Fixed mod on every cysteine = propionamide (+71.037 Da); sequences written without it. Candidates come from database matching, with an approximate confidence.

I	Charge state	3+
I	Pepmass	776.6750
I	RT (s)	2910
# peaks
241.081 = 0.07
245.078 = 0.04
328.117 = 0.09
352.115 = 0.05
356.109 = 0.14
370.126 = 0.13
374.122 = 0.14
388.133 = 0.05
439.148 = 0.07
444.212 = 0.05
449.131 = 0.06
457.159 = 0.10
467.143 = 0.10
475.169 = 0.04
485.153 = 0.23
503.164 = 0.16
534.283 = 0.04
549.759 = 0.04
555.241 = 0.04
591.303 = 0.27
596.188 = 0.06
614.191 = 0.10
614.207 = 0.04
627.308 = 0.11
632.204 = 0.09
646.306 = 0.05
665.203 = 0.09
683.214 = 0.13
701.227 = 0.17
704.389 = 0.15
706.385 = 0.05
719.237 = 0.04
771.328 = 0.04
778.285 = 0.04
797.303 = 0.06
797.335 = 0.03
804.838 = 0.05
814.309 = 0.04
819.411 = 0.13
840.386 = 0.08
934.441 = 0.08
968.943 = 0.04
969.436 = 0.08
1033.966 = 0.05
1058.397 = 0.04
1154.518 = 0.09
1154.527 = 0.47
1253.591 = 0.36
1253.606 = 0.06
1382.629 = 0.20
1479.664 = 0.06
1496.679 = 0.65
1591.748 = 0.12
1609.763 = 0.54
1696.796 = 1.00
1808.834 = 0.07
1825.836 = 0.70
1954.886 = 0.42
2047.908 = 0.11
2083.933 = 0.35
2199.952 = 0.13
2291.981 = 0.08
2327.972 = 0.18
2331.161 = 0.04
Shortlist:
#1 EDEEESLNEVGYDDIGGCRK, confident, 99%
Modified residues: only the fixed ones | Formula: C94H146N26O41S | Precursor mass error: +7.4 ppm | Intensity explained: 79% | Protein's organism: Homo sapiens | Measured neutral mass: 2327.003 Da | Stretches of unproven order: E1-D2, G11-Y12, G17-K20
Fragment matches: 1696.796 = y15, 1825.836 = y16, 1496.679 = y13, 1609.763 = y14, 1154.527 = y10, 1954.886 = y17, 1253.591 = y11, 2083.933 = y18, 591.303 = y5, 485.153 = b4-H2O, 1382.629 = y12, 701.227 = b6-H2O, 503.164 = b4, 704.389 = y6, 374.122 = b3, 356.109 = b3-H2O, 819.411 = y7, 370.126 = internal EEE-H2O, 1591.748 = y14-H2O, 627.308 = y11++, 614.191 = b5-H2O, 632.204 = b5, 840.386 = y15-NH3++, 934.441 = y8, 969.436 = y17-NH3++, 1808.834 = y16-NH3, 1479.664 = y13-NH3, 388.133 = internal EEE, 444.212 = internal ESLN, 1033.966 = y18-NH3++, 968.943 = y17-H2O++, 814.309 = b7-H2O, 719.237 = b6, 245.078 = b2, 534.283 = y4, 475.169 = a4

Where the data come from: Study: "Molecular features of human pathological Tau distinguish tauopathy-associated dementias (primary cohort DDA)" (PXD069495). Source organism: Homo sapiens. Recorded for this sample: material: cerebral cortex; clinical group: chronic traumatic encephalopathy; extract: sarkosyl-insoluble fraction. The sample was digested using trypsin. MS/MS acquired on timsTOF Pro.